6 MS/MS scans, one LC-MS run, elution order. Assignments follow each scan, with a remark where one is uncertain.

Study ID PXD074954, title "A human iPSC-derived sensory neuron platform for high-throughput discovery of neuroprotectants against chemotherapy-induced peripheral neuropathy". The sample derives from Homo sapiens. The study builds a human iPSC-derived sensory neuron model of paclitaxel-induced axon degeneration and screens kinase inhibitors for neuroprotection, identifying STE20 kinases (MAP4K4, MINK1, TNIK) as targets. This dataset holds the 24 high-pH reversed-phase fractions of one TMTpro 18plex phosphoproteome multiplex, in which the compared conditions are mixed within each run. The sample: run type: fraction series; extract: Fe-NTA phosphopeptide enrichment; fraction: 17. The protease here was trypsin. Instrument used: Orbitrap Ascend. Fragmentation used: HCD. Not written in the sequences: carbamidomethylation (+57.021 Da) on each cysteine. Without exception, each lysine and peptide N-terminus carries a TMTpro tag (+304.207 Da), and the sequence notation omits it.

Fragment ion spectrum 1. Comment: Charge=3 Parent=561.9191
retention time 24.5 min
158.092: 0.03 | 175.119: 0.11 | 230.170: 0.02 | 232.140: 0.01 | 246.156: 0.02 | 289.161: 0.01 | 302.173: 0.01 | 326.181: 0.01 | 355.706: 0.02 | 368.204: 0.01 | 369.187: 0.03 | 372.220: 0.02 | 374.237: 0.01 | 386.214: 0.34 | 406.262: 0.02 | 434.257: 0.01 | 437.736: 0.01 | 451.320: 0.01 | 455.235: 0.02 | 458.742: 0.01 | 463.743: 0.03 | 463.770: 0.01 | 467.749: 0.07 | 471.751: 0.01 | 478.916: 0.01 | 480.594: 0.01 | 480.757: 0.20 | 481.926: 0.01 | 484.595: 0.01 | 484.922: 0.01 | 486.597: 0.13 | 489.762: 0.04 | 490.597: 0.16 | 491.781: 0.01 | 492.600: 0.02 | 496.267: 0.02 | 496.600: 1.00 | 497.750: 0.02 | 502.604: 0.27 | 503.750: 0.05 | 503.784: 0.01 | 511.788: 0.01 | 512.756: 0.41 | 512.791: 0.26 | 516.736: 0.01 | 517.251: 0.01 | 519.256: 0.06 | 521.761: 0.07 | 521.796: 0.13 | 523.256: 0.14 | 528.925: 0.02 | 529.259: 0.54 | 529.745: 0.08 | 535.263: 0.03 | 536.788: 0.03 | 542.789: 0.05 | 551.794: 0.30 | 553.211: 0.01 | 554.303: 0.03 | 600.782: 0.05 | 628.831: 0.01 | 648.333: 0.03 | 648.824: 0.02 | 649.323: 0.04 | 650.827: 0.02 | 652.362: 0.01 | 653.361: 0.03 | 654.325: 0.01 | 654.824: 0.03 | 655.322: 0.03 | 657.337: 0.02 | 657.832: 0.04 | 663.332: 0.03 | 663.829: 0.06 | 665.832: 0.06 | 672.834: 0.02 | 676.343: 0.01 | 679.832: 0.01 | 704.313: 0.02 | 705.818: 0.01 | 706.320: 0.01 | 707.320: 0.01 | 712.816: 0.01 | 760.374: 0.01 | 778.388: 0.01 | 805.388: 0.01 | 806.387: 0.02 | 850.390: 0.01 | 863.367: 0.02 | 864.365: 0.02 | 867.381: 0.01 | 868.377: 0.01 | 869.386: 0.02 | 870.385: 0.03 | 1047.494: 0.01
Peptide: TS(+79.97)SSERVS(+79.97)PGGR (55%); TSS(+79.97)SERVS(+79.97)PGGR (35%)
Too few site-determining ions to place the modification firmly.
Source protein: Echinoderm microtubule-associated protein-like 1 (EML1, O00423)
Explained peaks (first sequence): 175.119 [y1], 232.140 [y2], 289.161 [y3], 386.214 [y4], 553.211 [y5], 406.262 [b1], 516.736 [b6++], 158.092 [y1-NH3], 368.204 [y4-H2O], 369.187 [y4-NH3], 455.235 [y5-H3PO4], 554.303 [y6-H3PO4], 355.706 [y7-H3PO4++], 463.743 [y9-H3PO4++], 778.388 [b5-H3PO4], 467.749 [b6-H3PO4++], 600.782 [b8-H3PO4++], 529.259 [parent-H3PO4+++]

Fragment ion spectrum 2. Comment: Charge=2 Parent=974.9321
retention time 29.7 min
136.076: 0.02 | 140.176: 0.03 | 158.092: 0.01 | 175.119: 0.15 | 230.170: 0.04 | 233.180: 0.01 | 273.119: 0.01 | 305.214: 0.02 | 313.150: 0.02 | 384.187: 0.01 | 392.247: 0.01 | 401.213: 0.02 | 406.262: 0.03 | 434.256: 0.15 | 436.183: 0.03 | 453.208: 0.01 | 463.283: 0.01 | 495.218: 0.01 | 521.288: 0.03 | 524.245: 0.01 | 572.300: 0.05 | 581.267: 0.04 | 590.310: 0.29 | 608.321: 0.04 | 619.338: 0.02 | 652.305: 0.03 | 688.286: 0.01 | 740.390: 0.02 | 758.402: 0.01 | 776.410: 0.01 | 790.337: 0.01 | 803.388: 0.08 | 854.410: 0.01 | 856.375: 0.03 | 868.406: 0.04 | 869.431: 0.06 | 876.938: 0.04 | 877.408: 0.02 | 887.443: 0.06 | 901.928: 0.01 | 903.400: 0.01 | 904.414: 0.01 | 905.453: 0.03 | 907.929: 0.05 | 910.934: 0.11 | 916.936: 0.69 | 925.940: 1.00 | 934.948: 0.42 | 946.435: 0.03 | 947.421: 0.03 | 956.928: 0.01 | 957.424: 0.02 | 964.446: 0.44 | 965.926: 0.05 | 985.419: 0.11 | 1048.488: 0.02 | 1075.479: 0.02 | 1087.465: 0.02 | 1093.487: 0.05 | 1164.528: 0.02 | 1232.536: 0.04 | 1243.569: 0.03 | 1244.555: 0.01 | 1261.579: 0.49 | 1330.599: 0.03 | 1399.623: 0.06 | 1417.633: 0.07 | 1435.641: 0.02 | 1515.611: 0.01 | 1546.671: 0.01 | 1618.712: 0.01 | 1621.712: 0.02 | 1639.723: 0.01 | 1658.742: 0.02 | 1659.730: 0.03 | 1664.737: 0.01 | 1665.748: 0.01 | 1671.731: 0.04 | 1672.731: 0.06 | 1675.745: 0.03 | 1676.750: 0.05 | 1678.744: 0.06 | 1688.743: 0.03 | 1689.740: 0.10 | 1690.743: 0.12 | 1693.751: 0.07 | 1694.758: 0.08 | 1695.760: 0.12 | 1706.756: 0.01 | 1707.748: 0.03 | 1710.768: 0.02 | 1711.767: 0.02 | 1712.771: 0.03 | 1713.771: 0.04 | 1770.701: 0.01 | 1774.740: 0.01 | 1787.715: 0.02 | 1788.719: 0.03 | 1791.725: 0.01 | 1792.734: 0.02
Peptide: ESS(+79.97)PAEPSQAGAYDR (99%)
Precursor error: -2.0 ppm
Source protein: Zinc finger protein 174 (ZNF174, Q15697)
Explained peaks: 175.119 [y1], 453.208 [y3], 524.245 [y4], 581.267 [y5], 652.305 [y6], 964.446 [y9], 1093.487 [y10], 1164.528 [y11], 1261.579 [y12], 1515.611 [y14], 434.256 [b1], 521.288 [b2], 688.286 [b3], 856.375 [b5], 985.419 [b6], 1659.730 [b13], 1774.740 [b14], 158.092 [y1-NH3], 273.119 [y2-NH3], 436.183 [y3-NH3], 946.435 [y9-H2O], 947.421 [y9-NH3], 1075.479 [y10-H2O], 1243.569 [y12-H2O], 1244.555 [y12-NH3], 1330.599 [y13-H3PO4], 1417.633 [y14-H3PO4], 590.310 [b3-H3PO4], 758.402 [b5-H3PO4], 887.443 [b6-H3PO4], 406.262 [a1], 957.424 [a6], 925.940 [parent-H3PO4++], 965.926 [parent-H2O++], 313.150 [PSQ internal], 384.187 [PSQA internal], 136.076 [imm Y], 305.214 [tag ion]

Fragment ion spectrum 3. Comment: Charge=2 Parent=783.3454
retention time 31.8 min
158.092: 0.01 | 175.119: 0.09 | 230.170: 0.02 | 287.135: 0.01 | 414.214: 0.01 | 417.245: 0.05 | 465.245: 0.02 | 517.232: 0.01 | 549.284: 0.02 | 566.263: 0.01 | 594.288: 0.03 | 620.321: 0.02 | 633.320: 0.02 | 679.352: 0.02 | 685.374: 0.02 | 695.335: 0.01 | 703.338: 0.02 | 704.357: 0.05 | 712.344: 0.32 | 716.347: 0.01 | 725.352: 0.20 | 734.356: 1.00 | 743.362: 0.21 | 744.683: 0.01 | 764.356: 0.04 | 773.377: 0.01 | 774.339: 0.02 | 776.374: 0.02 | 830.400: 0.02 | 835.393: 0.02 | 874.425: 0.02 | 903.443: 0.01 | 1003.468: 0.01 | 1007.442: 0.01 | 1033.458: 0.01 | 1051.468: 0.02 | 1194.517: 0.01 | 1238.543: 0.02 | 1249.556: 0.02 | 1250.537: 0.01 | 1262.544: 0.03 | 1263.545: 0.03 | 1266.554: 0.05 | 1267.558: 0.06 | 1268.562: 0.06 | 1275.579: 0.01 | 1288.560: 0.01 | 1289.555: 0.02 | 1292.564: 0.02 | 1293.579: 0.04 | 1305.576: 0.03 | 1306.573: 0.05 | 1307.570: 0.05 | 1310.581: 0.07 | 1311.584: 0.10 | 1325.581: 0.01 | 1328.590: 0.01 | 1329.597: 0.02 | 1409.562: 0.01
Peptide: CETS(+79.97)ASELER (99%)
Precursor error: -0.2 ppm
Source protein: Reduced folate transporter (SLC19A1, P41440)
Explained peaks: 175.119 [y1], 417.245 [y3], 633.320 [y5], 704.357 [y6], 465.245 [b1], 594.288 [b2], 695.335 [b3], 158.092 [y1-NH3], 287.135 [y2-NH3], 773.377 [y7-H3PO4], 874.425 [y8-H3PO4], 1003.468 [y9-H3PO4], 764.356 [b4-H3PO4], 835.393 [b5-H3PO4], 1051.468 [b7-H3PO4], 734.356 [parent-H3PO4++], 774.339 [parent-H2O++]

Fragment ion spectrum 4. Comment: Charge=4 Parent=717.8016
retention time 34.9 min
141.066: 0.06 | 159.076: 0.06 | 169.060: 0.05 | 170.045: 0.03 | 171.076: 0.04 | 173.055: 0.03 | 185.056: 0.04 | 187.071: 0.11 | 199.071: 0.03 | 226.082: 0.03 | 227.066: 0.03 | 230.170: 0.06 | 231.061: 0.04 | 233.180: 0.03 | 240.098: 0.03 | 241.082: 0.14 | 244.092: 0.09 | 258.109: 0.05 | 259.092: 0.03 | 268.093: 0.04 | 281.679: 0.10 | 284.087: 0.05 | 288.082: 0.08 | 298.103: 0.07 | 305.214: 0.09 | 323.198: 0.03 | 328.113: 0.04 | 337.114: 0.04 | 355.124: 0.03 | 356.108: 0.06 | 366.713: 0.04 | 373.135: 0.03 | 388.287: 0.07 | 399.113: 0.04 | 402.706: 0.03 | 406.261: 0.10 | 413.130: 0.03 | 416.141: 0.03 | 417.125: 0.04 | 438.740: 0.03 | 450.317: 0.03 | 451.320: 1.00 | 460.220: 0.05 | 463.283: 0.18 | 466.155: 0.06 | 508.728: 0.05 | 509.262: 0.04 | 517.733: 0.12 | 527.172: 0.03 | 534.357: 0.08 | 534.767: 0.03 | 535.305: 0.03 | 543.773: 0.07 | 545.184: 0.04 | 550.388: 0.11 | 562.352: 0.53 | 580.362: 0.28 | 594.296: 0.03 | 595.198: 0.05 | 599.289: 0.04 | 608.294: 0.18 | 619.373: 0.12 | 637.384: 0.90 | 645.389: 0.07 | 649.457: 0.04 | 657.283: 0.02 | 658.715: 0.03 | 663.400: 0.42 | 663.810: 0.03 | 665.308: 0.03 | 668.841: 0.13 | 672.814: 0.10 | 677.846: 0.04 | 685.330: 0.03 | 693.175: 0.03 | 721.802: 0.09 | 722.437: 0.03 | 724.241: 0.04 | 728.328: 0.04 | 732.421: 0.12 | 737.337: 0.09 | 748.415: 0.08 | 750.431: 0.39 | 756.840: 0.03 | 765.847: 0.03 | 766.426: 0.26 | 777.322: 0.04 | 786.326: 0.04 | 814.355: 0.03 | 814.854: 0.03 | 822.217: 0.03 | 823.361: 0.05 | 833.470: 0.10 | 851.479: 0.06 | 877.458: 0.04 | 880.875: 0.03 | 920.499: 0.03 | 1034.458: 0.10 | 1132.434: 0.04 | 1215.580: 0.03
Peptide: TGVTSTS(+79.97)DS(+79.97)EEEGDDQEGEK (95%)
Precursor error: +0.2 ppm
Source protein: PC4 and SFRS1-interacting protein (PSIP1, O75475)
Explained peaks: 451.320 [y1], 580.362 [y2], 637.384 [y3], 766.426 [y4], 406.261 [b1], 463.283 [b2], 562.352 [b3], 663.400 [b4], 750.431 [b5], 851.479 [b6], 281.679 [y2-H2O++], 619.373 [y3-H2O], 748.415 [y4-H2O], 877.458 [y5-NH3], 438.740 [y5-H2O++], 645.389 [b4-H2O], 732.421 [b5-H2O], 833.470 [b6-H2O], 920.499 [b7-H3PO4], 534.357 [a3], 722.437 [a5], 159.076 [EG-CO internal], 169.060 [EG-H2O internal], 173.055 [GD internal], 187.071 [EG internal], 231.061 [DD internal], 240.098 [QE-H2O internal], 241.082 [EE-H2O internal], 244.092 [DQ internal], 258.109 [QE internal], 259.092 [EE internal], 288.082 [GDD internal], 355.124 [DQE-H2O internal], 373.135 [DQE internal], 416.141 [GDDQ internal], 417.125 [EGDD internal], 305.214 [tag ion]

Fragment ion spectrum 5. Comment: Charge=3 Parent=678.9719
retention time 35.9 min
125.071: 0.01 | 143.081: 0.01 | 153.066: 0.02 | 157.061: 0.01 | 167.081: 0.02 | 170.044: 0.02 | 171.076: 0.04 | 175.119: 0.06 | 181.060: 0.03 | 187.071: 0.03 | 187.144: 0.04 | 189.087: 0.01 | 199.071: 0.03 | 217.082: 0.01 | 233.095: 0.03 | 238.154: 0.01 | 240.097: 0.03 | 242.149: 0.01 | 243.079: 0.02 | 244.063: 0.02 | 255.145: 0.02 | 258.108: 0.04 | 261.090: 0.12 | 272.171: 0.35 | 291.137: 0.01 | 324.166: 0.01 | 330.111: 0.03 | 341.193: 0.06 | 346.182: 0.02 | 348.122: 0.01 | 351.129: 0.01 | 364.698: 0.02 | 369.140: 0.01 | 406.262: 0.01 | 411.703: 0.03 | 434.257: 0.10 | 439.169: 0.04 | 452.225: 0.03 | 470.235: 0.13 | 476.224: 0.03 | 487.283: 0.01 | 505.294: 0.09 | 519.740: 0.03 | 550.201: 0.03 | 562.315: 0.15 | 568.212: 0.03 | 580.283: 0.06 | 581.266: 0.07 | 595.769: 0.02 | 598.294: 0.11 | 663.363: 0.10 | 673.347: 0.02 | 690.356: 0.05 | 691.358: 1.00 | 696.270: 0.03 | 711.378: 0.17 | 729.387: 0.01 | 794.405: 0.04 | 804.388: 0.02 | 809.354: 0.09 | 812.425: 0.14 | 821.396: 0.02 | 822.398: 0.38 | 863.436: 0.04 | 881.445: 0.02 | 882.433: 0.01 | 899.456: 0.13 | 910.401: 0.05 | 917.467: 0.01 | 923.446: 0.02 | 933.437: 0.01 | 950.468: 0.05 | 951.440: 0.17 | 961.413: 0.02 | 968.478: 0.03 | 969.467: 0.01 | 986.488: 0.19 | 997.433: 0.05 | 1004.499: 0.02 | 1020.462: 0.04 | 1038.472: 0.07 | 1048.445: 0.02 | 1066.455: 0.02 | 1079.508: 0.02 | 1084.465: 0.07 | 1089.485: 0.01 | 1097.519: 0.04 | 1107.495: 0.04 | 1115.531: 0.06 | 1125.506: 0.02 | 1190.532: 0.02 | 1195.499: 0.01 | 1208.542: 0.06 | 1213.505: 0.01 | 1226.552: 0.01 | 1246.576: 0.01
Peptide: EAGEMESSTLQES(+79.97)PR (99%)
Precursor error: +0.1 ppm
Source protein: Rho GTPase-activating protein 31 (ARHGAP31, Q2M1Z3)
Explained peaks: 175.119 [y1], 272.171 [y2], 439.169 [y3], 568.212 [y4], 696.270 [y5], 809.354 [y6], 910.401 [y7], 997.433 [y8], 1084.465 [y9], 1213.505 [y10], 434.257 [b1], 505.294 [b2], 562.315 [b3], 691.358 [b4], 822.398 [b5], 951.440 [b6], 1038.472 [b7], 1125.506 [b8], 1226.552 [b9], 255.145 [y2-NH3], 341.193 [y3-H3PO4], 470.235 [y4-H3PO4], 550.201 [y4-H2O], 598.294 [y5-H3PO4], 711.378 [y6-H3PO4], 812.425 [y7-H3PO4], 899.456 [y8-H3PO4], 986.488 [y9-H3PO4], 1066.455 [y9-H2O], 1115.531 [y10-H3PO4], 1195.499 [y10-H2O], 1246.576 [y11-H3PO4], 487.283 [b2-H2O], 673.347 [b4-H2O], 804.388 [b5-H2O], 933.437 [b6-H2O], 1020.462 [b7-H2O], 1107.495 [b8-H2O], 1208.542 [b9-H2O], 406.262 [a1], 663.363 [a4], 794.405 [a5], 923.446 [a6], 171.076 [ST-H2O internal], 187.071 [GE internal], 189.087 [ST internal], 199.071 [ES-H2O internal], 217.082 [ES internal], 233.095 [EM-CO internal], 240.097 [QE-H2O internal], 242.149 [LQ internal], 243.079 [EM-H2O internal], 258.108 [QE internal], 261.090 [EM internal], 330.111 [MES-H2O internal], 348.122 [MES internal]

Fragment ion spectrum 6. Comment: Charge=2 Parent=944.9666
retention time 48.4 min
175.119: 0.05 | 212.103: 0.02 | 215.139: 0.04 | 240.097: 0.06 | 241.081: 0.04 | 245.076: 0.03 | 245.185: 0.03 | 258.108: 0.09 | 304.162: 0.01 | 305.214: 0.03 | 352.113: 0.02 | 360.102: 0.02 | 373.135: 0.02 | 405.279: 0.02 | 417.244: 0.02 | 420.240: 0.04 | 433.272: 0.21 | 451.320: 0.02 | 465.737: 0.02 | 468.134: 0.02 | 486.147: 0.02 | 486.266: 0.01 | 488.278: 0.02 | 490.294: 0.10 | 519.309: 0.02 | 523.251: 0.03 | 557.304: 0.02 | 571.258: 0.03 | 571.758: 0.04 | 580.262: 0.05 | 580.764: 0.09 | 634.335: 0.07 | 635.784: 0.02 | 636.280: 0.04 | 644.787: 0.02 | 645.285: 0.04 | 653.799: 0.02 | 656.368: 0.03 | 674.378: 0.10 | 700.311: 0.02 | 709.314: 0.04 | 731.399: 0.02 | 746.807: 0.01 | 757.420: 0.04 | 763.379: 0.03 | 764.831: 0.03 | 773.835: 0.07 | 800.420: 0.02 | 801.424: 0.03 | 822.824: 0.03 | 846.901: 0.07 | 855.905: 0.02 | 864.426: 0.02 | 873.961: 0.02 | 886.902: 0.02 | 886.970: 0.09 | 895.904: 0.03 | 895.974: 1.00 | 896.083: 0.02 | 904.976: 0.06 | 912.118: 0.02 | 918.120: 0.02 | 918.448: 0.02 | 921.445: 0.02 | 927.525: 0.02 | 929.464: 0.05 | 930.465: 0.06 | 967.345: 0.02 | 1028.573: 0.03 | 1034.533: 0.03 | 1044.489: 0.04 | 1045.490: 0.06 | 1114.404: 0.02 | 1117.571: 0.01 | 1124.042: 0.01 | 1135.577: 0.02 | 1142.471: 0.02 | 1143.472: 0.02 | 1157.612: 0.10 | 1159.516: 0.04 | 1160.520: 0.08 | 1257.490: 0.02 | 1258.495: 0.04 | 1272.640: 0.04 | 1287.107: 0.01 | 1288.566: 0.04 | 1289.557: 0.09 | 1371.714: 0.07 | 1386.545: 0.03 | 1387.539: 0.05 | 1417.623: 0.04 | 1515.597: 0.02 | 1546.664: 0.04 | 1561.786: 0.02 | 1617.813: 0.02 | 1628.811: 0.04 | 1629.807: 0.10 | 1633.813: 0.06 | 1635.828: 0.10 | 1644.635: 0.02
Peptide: DVDETGITVAS(+79.97)LER (98%)
Precursor error: +1.9 ppm
Source protein: Zinc finger CCCH domain-containing protein 15 (ZC3H15, Q8WU90)
Explained peaks: 175.119 [y1], 304.162 [y2], 417.244 [y3], 420.240 [b1], 519.309 [b2], 634.335 [b3], 763.379 [b4], 864.426 [b5], 921.445 [b6], 1034.533 [b7], 1135.577 [b8], 486.266 [y4-H3PO4], 557.304 [y5-H3PO4], 656.368 [y6-H3PO4], 757.420 [y7-H3PO4], 927.525 [y9-H3PO4], 1028.573 [y10-H3PO4], 1157.612 [y11-H3PO4], 1272.640 [y12-H3PO4], 1371.714 [y13-H3PO4], 1117.571 [b8-H2O], 895.974 [parent-H3PO4++], 305.214 [tag ion]